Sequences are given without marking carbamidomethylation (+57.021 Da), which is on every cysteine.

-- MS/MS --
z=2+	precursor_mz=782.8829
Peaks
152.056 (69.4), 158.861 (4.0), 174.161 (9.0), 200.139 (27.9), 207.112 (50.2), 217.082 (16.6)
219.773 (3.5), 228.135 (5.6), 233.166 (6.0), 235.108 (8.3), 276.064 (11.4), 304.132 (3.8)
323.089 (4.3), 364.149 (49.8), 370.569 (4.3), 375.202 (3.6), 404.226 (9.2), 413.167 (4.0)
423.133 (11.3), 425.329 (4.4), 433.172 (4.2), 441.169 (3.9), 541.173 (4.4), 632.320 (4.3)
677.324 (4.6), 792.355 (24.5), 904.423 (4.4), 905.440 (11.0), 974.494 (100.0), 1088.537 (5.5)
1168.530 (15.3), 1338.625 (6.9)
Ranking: {"TDFLNPSISADWAK": "90%"}
Mods: none; Matched intensity: 44%; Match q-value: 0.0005; From protein: Non-muscle myosin heavy chain II (nmy-2, Q22869); Position in protein: 18-31; Organism: Caenorhabditis elegans; Measured neutral mass: 1563.751 Da; Residues whose order the peaks leave open: T1-D2, P6-I8, S9-D11, W12-K14
Peak identities: 974.494 = y9, 364.149 = b3, 200.139 = y2-H2O, 217.082 = b2, 404.226 = y3, 1088.537 = y10, 677.324 = y6, 375.202 = int(FLN)

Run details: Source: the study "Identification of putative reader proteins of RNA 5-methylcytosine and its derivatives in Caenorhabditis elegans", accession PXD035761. Taxonomy: Caenorhabditis elegans. Sample details: material: whole worm lysate, RNA bait pulldown; time: gravid adult; medium: NGM plates with E. coli HB101. Digested with trypsin. Measurements were performed with Q Exactive as the instrument. Fragment peaks have been charge-reduced to 1+ wherever their charge could be determined.